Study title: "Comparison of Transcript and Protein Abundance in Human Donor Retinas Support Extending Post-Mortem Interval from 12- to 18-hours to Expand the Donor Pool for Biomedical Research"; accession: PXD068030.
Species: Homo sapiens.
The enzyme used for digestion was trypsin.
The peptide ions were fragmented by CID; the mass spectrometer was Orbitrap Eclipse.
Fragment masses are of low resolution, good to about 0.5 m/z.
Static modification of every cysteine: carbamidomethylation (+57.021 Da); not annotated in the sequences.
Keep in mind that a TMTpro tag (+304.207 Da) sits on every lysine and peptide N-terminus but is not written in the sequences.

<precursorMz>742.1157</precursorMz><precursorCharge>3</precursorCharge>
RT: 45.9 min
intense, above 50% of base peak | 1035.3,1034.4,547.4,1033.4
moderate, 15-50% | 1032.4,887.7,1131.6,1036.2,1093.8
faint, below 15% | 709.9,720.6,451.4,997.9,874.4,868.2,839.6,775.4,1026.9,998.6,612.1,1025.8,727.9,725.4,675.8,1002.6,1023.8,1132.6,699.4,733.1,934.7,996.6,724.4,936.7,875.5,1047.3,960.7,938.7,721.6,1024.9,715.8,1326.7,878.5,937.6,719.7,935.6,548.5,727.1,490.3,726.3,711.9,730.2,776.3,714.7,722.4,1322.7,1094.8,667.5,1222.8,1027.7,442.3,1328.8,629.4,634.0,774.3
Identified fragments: 451.4 is y1 +K; 1093.8 is y4 +PLK; 1222.8 is y5 +E; 839.6 is y9²⁺; 868.2 is y10²⁺ +G; 490.3 is b2 +GQ; 547.4 is b3 +G; 775.4 is b5 +PM; 874.4 is b6 +V; 1002.6 is b7 +Q; 1131.6 is b8 +E; 887.7 is b11²⁺ +PLK; 548.5 is b3 M+1; 776.3 is b5 M+1; 875.5 is b6 M+1; 1094.8 is y4 M+1; 1132.6 is b8 M+1
Peptide: GQGPMVQEPLKK
Certainty: 0.99
Chemical formula: C81[13C]21H173N19[15N]6O26S | Bond coverage: 7 of 11 | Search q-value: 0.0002 | Protein's organism: Homo sapiens | Observed mass: 2223.325 Da